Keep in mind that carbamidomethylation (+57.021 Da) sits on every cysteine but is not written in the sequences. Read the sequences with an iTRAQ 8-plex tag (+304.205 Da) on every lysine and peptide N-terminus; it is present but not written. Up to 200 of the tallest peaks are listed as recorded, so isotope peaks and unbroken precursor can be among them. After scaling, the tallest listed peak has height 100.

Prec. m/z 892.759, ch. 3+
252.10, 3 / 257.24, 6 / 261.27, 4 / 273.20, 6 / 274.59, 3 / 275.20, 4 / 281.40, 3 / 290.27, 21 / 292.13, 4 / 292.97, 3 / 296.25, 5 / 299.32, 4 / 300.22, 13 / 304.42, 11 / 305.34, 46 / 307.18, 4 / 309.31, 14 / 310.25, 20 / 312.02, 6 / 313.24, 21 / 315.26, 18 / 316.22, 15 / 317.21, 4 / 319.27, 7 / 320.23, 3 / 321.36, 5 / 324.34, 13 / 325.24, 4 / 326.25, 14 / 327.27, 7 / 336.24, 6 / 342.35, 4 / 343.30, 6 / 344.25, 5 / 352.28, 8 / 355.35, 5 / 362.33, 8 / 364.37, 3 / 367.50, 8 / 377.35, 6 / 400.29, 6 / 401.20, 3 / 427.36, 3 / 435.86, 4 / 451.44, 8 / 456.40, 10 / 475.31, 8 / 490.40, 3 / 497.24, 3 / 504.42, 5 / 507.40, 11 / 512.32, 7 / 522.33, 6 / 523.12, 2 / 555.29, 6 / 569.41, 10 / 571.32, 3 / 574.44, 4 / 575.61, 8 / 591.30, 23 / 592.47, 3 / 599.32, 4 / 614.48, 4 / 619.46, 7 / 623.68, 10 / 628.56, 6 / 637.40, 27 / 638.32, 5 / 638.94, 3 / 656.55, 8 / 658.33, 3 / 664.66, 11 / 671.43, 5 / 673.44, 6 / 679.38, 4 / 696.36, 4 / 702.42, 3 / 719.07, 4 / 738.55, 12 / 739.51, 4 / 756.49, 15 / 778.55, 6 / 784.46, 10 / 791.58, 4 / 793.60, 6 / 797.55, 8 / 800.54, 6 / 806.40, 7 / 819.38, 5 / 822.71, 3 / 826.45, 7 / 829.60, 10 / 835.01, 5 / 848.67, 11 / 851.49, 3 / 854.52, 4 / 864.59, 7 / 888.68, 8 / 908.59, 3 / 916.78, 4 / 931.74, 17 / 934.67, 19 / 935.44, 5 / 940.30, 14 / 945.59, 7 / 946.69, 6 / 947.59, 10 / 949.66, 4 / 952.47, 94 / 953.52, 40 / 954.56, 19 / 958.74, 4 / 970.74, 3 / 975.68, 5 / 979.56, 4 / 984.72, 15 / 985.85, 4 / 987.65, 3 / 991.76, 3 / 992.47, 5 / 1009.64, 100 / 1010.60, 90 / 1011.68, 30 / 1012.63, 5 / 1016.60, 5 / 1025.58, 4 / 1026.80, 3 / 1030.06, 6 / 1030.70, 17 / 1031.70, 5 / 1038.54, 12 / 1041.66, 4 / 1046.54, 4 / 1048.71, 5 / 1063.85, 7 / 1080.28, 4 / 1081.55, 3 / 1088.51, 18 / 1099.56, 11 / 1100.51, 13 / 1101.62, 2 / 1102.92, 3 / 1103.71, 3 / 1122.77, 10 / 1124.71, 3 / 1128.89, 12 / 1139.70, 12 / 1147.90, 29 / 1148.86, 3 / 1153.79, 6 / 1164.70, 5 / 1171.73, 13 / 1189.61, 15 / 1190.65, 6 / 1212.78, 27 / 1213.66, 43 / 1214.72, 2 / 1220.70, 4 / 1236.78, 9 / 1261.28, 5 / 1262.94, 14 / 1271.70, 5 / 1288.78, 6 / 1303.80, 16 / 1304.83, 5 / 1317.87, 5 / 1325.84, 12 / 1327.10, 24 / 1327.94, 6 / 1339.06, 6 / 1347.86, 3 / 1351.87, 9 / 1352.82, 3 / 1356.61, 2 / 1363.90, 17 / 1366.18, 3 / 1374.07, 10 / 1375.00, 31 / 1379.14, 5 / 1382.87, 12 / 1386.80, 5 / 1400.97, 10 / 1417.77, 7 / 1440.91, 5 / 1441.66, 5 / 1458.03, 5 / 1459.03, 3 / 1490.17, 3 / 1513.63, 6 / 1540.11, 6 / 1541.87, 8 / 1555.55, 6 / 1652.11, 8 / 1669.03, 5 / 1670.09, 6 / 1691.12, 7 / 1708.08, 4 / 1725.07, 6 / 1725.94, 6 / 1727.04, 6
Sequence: GCFSDLDLIDNLGPAM(+15.99)M(+15.99)LSDR
Certainty: 0.99
Molecular formula: C105[13C]7H182N29[15N]O39S3
Theoretical neutral mass: 2675.2548 Da
Intensity explained: 25%
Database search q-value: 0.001
Residues the ladder does not order: F3-S4, D5-L6, P14-A15, D20-R21
Assigned peaks:
- 290.27: y2
- 362.33: b1
- 377.35: y3
- 490.40: y4
- 522.33: b2
- 637.40: y5
- 638.32: y5 iso1
- 738.55: b4-18
- 739.51: b4-18 iso1
- 756.49: b4
- 784.46: y6
- 952.47: y8
- 953.52: y8 iso1
- 984.72: b6
- 985.85: b6 iso1
- 1009.64: y9
- 1099.56: b7
- 1122.77: y10
- 1212.78: b8
- 1236.78: y11
- 1325.84: b9
- 1351.87: y12
- 1352.82: y12 iso1
- 1440.91: b10
- 1725.07: b13
- 1725.94: b13 iso1

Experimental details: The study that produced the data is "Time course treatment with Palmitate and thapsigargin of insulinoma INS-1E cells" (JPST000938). Origin (species): Rattus rattus. The sample: material: INS-1E insulinoma cells; strain: INS-1E. Peptides were produced with trypsin as the protease. Mass spectrometer: LTQ Orbitrap Velos. Fragmentation method: CID. MS2 resolution: low (0.5 m/z tolerance).